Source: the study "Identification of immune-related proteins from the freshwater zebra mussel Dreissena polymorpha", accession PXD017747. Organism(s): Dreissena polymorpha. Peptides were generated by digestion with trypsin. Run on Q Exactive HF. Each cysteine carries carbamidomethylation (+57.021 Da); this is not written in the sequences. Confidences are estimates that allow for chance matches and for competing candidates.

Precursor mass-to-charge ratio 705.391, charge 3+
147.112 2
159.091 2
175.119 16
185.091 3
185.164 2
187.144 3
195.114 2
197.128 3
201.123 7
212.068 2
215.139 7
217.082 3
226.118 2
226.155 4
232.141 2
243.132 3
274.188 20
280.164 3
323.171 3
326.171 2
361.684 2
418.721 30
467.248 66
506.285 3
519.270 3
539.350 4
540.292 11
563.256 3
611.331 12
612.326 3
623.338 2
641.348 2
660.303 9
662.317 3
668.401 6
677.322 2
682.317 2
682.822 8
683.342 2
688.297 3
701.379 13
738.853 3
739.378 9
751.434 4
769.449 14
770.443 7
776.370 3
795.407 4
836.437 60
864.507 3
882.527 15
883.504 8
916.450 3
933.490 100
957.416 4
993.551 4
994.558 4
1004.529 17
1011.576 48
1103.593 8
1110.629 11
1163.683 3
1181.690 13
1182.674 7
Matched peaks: [(175.119, "y1 +R"), (274.188, "y2 +V"), (540.292, "y4 +HE"), (611.331, "y5 +A"), (739.378, "y6 +Q"), (836.437, "y7 +P"), (418.721, "y7++"), (933.490, "y8 +P"), (467.248, "y8++"), (1004.529, "y9 +A"), (1103.593, "y10 +V"), (993.551, "y18++"), (226.155, "b2 +KP"), (539.350, "b5 +LSI"), (668.401, "b6 +E"), (769.449, "b7 +T"), (882.527, "b8 +I"), (1011.576, "b9 +E"), (506.285, "b9++"), (1110.629, "b10 +V"), (1181.690, "b11 +A"), (361.684, "y6-NH3++"), (916.450, "y8-NH3"), (751.434, "b7-H2O"), (864.507, "b8-H2O"), (994.558, "b9-NH3"), (1163.683, "b11-H2O"), (187.144, "internal TI-CO"), (195.114, "internal PP"), (197.128, "internal TI-H2O"), (201.123, "internal LS"), (215.139, "internal TI"), (226.118, "internal PQ"), (243.132, "internal IE"), (323.171, "internal PPQ"), (563.256, "internal PQAHE"), (641.348, "internal PLSIET")]
Peptide candidates:
* KPLSIETIEVAPPQAHEVR [99%]
PTMs: none; Formula: C94H156N26O29; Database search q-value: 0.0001; Taxon: Dreissena polymorpha; Precursor neutral mass: 2113.151 Da